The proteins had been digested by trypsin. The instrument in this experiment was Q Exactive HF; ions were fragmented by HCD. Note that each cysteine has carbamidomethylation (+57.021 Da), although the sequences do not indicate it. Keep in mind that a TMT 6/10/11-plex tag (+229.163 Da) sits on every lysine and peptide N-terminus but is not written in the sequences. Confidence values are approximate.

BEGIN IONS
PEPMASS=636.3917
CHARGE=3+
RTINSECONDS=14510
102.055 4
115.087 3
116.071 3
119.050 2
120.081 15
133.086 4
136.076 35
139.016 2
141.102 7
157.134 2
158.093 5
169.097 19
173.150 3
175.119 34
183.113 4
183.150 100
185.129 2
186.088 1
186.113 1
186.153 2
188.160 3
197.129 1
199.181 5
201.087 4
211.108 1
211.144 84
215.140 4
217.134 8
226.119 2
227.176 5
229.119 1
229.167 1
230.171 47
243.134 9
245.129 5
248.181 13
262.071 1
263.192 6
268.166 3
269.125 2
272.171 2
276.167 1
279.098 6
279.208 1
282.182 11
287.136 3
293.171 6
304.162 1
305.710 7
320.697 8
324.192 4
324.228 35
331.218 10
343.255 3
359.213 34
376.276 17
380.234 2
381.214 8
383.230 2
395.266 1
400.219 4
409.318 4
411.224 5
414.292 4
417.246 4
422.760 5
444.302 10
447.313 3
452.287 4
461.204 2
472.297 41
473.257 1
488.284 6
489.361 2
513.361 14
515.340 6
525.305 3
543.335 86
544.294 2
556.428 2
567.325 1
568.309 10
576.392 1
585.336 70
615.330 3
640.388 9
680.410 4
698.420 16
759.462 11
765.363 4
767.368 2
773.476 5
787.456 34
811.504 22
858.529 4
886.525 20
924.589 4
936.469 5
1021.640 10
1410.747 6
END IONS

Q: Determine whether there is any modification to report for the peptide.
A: The answer is no.

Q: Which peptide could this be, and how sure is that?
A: EIAPFVPLLLPALER (confident, 99%)

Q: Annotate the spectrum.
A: [(102.06, "E immonium"), (120.08, "F immonium"), (141.10, "int. AP-CO"), (157.13, "int. IA-CO"), (158.09, "y1-NH3"), (169.10, "int. AP"), (175.12, "y1"), (183.15, "int. PL-CO"), (185.13, "int. IA"), (197.13, "int. VP"), (199.18, "int. LL-CO"), (211.14, "int. PL"), (215.14, "int. LE-CO"), (217.13, "int. PF-CO"), (227.18, "int. LL"), (230.17, "intact tag"), (243.13, "int. LE"), (245.13, "int. PF"), (282.18, "int. IAP"), (287.14, "y2-NH3"), (293.17, "y5^2"), (304.16, "y2"), (324.23, "int. PLL"), (331.22, "a1"), (359.21, "b1"), (395.27, "int. LLPA"), (400.22, "y3-NH3"), (411.22, "int. PALE"), (417.25, "y3"), (444.30, "a2"), (472.30, "b2"), (488.28, "y4"), (515.34, "a3"), (543.34, "b3"), (567.33, "y5-H2O"), (568.31, "y5-NH3"), (585.34, "y5"), (640.39, "b4"), (680.41, "y6-H2O"), (698.42, "y6"), (759.46, "a5"), (787.46, "b5"), (811.50, "y7"), (858.53, "a6"), (886.53, "b6"), (924.59, "y8"), (1021.64, "y9")]

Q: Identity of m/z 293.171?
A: Ion: y5^2. m/z: 293.171. Corresponds to the last 5 residues (PALER), charge 2+.